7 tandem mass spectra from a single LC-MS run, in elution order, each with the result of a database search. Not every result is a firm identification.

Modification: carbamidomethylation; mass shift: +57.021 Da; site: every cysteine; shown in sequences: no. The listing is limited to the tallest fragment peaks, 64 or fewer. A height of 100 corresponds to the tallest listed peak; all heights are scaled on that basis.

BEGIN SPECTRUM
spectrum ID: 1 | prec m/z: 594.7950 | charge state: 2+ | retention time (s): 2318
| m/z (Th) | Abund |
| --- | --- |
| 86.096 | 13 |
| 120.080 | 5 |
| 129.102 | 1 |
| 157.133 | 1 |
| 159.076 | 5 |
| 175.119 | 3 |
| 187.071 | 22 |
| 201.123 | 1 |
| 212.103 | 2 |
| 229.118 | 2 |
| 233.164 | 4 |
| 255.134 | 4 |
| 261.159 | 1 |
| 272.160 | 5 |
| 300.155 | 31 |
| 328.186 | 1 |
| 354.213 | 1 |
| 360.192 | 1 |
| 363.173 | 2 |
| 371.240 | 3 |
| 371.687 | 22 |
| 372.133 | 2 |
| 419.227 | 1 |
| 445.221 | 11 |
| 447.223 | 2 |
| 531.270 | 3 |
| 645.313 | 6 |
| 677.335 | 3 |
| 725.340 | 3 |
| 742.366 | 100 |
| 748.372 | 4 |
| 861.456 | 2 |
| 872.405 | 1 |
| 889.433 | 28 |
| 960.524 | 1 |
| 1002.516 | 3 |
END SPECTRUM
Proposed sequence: DALFPNCPVR
Confidence: almost certain, 99%
Ions assigned: 86.096 immonium L/I, 120.080 immonium F, 159.076 a2, 175.119 y1, 187.071 b2, 212.103 internal-PN, 233.164 internal-LF-CO, 261.159 internal-LF, 272.160 a3, 300.155 b3, 354.213 y3-NH3, 363.173 y6-NH3²⁺, 371.240 y3, 371.687 y6²⁺, 372.133 internal-PNC, 419.227 a4, 445.221 y7²⁺, 447.223 b4, 531.270 y4, 645.313 y5, 725.340 y6-NH3, 742.366 y6, 872.405 y7-NH3, 889.433 y7, 1002.516 y8

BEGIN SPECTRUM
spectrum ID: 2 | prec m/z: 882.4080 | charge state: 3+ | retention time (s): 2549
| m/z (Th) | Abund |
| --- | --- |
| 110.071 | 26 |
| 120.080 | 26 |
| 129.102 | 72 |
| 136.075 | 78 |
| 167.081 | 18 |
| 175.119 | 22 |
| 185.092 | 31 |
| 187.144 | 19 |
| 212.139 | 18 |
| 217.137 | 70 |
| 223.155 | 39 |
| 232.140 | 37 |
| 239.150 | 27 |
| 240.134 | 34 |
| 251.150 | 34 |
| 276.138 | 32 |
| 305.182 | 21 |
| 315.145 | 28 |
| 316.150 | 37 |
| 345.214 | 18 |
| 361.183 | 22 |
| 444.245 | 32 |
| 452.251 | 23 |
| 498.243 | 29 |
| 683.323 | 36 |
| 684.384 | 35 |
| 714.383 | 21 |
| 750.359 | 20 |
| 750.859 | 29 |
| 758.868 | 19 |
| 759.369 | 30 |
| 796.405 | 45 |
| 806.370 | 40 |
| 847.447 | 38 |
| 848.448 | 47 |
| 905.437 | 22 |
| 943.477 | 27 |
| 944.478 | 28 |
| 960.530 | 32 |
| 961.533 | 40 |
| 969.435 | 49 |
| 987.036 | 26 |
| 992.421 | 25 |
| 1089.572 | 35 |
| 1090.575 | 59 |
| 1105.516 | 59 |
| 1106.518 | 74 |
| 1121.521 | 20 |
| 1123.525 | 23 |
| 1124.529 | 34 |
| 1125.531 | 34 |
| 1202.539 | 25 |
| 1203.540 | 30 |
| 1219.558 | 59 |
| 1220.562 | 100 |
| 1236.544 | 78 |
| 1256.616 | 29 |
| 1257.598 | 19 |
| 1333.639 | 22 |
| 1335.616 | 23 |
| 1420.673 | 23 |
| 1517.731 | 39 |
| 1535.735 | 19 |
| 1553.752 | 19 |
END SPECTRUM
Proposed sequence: MIEKLEDFDDVQNVYTNM[Oxidation]KPAE
Confidence: highly likely, 90%
Ions assigned: 120.080 immonium F, 136.075 immonium Y, 217.137 a2, 316.150 y3, 444.245 y4, 806.370 y7, 905.437 y8-CH4SO, 969.435 y8, 1121.521 b9, 1236.544 b10, 1257.598 y21²⁺, 1335.616 b11

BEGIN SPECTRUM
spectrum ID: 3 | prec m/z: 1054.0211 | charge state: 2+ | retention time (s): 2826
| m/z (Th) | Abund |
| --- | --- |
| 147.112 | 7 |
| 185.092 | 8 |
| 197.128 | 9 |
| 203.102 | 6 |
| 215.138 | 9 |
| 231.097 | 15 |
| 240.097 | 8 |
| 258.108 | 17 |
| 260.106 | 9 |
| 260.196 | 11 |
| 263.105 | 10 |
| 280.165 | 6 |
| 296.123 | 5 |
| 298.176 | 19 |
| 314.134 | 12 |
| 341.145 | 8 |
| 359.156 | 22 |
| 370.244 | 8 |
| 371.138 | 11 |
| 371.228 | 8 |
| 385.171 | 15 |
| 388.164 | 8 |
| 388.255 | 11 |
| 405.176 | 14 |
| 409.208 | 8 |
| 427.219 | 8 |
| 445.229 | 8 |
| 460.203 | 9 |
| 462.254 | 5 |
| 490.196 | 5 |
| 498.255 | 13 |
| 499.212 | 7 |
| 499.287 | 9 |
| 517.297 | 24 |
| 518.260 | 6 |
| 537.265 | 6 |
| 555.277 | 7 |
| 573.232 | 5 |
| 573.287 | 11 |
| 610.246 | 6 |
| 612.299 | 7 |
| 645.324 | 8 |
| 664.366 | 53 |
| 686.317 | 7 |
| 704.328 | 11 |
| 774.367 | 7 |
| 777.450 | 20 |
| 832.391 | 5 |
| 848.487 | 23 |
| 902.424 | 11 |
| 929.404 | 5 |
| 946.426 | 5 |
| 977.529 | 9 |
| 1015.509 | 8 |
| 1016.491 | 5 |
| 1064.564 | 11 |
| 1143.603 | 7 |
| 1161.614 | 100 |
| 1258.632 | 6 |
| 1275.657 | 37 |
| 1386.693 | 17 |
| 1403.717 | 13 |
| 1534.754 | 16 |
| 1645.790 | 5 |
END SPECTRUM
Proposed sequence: LTTEQMQNPSEAIFEQIK
Confidence: almost certain, 99%
Ions assigned: 147.112 y1, 185.092 internal-PS, 197.128 b2-H2O, 203.102 internal-TT, 215.138 b2, 231.097 internal-TE, 240.097 internal-EQ-H2O, 258.108 internal-EQ, 260.106 internal-QM, 260.196 y2, 296.123 internal-PSE-H2O, 298.176 b3-H2O, 314.134 internal-PSE, 341.145 internal-TEQ-H2O, 359.156 internal-TEQ, 370.244 y3-H2O, 371.228 y3-NH3, 385.171 internal-PSEA, 388.164 internal-QMQ, 388.255 y3, 405.176 internal-FEQ, 427.219 b4-H2O, 445.229 b4, 460.203 internal-TTEQ, 490.196 internal-TEQM, 498.255 internal-PSEAI, 499.287 y4-H2O, 517.297 y4, 518.260 internal-IFEQ, 555.277 b5-H2O, 573.287 b5, 645.324 internal-PSEAIF, 664.366 y5, 686.317 b6-H2O, 704.328 b6, 777.450 y6, 832.391 b7, 848.487 y7, 929.404 b8-NH3, 946.426 b8, 977.529 y8, 1064.564 y9, 1143.603 y10-H2O, 1161.614 y10, 1258.632 y11-NH3, 1275.657 y11, 1386.693 y12-NH3, 1403.717 y12, 1534.754 y13, 1645.790 y14-NH3

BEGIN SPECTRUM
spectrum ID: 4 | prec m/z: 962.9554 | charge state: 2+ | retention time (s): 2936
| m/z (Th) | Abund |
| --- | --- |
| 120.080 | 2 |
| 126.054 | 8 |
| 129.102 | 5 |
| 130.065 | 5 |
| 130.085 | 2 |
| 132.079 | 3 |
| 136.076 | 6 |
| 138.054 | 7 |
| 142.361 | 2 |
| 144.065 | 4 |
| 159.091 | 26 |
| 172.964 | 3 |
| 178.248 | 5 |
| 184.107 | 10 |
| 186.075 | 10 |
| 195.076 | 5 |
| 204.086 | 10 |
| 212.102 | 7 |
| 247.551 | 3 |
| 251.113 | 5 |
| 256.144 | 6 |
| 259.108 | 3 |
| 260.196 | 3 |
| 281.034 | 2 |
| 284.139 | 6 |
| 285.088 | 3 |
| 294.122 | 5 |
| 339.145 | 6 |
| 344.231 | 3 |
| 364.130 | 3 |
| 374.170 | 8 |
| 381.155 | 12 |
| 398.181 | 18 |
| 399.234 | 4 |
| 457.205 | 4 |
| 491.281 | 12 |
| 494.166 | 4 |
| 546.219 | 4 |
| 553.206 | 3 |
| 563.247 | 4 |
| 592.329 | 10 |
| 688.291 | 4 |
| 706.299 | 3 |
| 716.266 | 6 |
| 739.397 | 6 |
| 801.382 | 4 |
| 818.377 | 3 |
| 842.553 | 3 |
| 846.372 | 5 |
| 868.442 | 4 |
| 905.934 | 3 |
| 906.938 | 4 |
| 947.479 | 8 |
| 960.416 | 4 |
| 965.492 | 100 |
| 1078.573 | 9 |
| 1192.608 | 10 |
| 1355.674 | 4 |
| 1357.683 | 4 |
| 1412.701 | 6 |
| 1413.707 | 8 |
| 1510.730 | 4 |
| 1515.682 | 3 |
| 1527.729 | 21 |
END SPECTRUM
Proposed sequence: NPWDGYNIPEFTSGSLK
Confidence: almost certain, 99%
Ions assigned: 120.080 immonium F, 129.102 y1-H2O, 130.085 y1-NH3, 136.076 immonium Y, 159.091 immonium W, 184.107 a2, 195.076 b2-NH3, 212.102 b2, 256.144 internal-PW-CO, 260.196 y2, 284.139 internal-PW, 374.170 internal-PEF, 381.155 b3-NH3, 398.181 b3, 491.281 y5, 553.206 b5-NH3, 592.329 y6, 716.266 b6-NH3, 739.397 y7, 868.442 y8, 905.934 y16²⁺, 947.479 y9-H2O, 960.416 b8, 965.492 y9, 1078.573 y10, 1192.608 y11, 1355.674 y12, 1412.701 y13, 1413.707 y13 isotope, 1527.729 y14

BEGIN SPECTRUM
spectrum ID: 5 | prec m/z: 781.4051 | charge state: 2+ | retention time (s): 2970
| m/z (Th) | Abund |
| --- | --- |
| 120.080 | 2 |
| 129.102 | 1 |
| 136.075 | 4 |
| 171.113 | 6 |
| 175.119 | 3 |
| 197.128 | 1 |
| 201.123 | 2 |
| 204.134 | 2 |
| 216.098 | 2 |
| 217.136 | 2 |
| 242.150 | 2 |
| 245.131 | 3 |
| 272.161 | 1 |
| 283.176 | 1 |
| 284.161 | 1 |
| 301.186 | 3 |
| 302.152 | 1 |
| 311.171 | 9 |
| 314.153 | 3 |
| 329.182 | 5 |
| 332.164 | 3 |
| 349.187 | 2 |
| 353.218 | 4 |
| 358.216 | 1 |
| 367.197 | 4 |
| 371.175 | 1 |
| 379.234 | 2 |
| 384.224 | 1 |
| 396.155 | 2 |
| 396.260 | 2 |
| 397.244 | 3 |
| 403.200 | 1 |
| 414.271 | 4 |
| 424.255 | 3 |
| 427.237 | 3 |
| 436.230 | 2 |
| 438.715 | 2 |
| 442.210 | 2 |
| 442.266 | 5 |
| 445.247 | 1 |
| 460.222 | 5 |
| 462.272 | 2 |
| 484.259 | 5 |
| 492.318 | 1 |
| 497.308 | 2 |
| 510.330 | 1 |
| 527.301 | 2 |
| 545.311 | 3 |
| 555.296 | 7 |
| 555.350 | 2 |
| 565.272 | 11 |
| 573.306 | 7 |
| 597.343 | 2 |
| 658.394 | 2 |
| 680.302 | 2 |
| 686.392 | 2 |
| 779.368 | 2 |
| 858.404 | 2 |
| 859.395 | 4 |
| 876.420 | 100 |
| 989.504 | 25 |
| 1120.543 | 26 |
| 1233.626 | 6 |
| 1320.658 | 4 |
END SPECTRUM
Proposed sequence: LGASLMIPVDEFNR
Confidence: almost certain, 99%
Ions assigned: 120.080 immonium F, 171.113 b2, 175.119 y1, 197.128 internal-PV, 201.123 internal-SL, 216.098 internal-GAS, 217.136 internal-LM-CO, 242.150 b3, 245.131 internal-LM, 272.161 internal-ASL, 301.186 a4, 311.171 b4-H2O, 314.153 internal-SLM-H2O, 329.182 b4, 332.164 internal-SLM, 358.216 internal-LMI, 403.200 internal-ASLM, 414.271 a5, 424.255 b5-H2O, 436.230 y3, 438.715 y7²⁺, 442.266 b5, 445.247 internal-SLMI, 545.311 a6, 555.296 b6-H2O, 565.272 y4, 573.306 b6, 658.394 a7, 680.302 y5, 686.392 b7, 779.368 y6, 858.404 y7-H2O, 859.395 y7-NH3, 876.420 y7, 989.504 y8, 1120.543 y9, 1233.626 y10, 1320.658 y11

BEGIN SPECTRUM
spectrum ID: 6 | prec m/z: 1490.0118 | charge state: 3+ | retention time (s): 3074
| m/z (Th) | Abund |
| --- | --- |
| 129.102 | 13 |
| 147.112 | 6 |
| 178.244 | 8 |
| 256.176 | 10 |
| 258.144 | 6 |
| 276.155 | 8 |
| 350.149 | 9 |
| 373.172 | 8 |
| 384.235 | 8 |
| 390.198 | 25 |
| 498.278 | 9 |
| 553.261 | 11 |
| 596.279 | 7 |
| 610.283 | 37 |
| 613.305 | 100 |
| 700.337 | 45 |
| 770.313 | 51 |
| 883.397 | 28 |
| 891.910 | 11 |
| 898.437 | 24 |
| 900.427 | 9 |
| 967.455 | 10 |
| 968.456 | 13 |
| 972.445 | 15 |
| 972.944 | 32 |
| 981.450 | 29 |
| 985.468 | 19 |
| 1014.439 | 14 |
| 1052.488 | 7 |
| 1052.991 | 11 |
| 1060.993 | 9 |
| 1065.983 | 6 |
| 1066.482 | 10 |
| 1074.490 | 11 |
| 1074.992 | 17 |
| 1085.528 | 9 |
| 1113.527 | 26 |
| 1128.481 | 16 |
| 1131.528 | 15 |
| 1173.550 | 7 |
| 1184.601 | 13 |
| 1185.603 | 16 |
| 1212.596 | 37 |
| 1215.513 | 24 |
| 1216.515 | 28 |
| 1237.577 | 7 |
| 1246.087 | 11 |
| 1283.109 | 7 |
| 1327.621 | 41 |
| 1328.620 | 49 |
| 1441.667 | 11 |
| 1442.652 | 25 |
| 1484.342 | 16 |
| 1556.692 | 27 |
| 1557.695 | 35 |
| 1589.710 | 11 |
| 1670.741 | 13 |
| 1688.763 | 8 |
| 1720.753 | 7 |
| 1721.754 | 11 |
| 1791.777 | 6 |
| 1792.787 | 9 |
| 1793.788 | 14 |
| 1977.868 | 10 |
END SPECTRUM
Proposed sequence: RVGANDSPTSQVDNDNKYW[Oxidation]IAQGQAM[Oxidation]FNLSNMLCGYNEK
Confidence: more likely than not, 80%
Lower-ranked matches: RVGANDSPTSQVDNDNKYWIAQGQAM[Oxidation]FNLSNM[Oxidation]LCGYNEK [less likely, 5%]
The site of the modification is ambiguous.
Ions assigned, assuming the first: 129.102 y1-H2O, 147.112 y1, 256.176 b2, 258.144 y2-H2O, 276.155 y2, 373.172 y3-NH3, 384.235 b4, 390.198 y3, 498.278 b5, 553.261 y4, 596.279 b6-NH3, 610.283 y5, 613.305 b6, 700.337 b7, 770.313 y6, 883.397 y7, 898.437 b9, 967.455 b10-H2O, 972.445 b18-H2O²⁺, 972.944 b18-NH3²⁺, 981.450 b18²⁺, 985.468 b10, 1014.439 y8, 1085.528 a11, 1113.527 b11, 1128.481 y9, 1184.601 a12, 1185.603 a12 isotope, 1212.596 b12, 1215.513 y10, 1216.515 y10 isotope, 1327.621 b13, 1328.620 b13 isotope, 1441.667 b14, 1484.342 prec-NH3³⁺, 1556.692 b15, 1557.695 b15 isotope, 1589.710 y13, 1670.741 b16

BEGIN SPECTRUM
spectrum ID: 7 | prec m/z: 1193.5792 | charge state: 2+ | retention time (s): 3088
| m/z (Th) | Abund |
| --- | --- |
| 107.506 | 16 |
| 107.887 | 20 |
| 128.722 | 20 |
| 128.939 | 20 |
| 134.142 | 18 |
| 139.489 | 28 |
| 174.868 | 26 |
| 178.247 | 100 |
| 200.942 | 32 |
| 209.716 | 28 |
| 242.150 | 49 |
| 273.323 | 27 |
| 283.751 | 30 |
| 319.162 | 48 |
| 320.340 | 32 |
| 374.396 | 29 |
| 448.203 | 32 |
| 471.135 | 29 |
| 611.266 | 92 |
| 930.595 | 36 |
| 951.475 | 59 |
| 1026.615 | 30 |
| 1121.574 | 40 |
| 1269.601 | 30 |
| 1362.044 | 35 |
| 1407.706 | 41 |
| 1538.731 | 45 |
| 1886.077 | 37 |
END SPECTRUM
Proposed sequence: IQYDLNTMGTQGLGALVYEGDK
Confidence: highly likely, 90%
Ions assigned: 242.150 b2, 319.162 y3, 448.203 y4, 611.266 y5, 951.475 y9, 1121.574 y11, 1407.706 y14

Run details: Sample: Prevotella intermedia ATCC 25611 = DSM 20706. Sample conditions: strain: ATCC 25611. Proteins were proteolysed with trypsin. Instrument = Orbitrap Fusion Lumos.